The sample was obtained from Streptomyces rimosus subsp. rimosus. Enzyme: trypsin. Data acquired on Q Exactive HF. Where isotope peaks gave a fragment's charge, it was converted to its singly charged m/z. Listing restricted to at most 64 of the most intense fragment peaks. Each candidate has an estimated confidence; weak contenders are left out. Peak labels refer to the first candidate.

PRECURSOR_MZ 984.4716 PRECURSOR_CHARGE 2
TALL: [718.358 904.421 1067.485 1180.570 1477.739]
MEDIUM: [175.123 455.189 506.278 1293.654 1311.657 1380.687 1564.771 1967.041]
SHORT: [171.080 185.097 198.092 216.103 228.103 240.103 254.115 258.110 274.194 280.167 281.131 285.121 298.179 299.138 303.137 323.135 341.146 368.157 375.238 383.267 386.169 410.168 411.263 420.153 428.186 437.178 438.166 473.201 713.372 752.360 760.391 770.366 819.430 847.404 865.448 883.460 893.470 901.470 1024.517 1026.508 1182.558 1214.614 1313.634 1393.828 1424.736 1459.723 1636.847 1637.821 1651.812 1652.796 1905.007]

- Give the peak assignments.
  1477.74 [y13+] | 1067.49 [y9+] | 904.42 [y8+] | 718.36 [y6+] | 1180.57 [y10+] | 1564.77 [y14+] | 506.28 [y4+] | 1380.69 [y12+] | 1293.65 [y11+] | 847.40 [y7+] | 1651.81 [y15+] | 299.14 [b4-H2O+] | 298.18 [int. PSL] | 1459.72 [y13-H2O+] | 473.20 [b6-H2O+] | 411.26 [int. PSLL] | 280.17 [int. PSL-H2O] | 386.17 [b5-H2O+] | 375.24 [y3+] | 770.37 [b9-H2O+] | 883.46 [b10-H2O+] | 901.47 [b10+]

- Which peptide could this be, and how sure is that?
  AGSTSSPSLLYGEPDMTVR
Confidence: 99%

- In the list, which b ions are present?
  b10.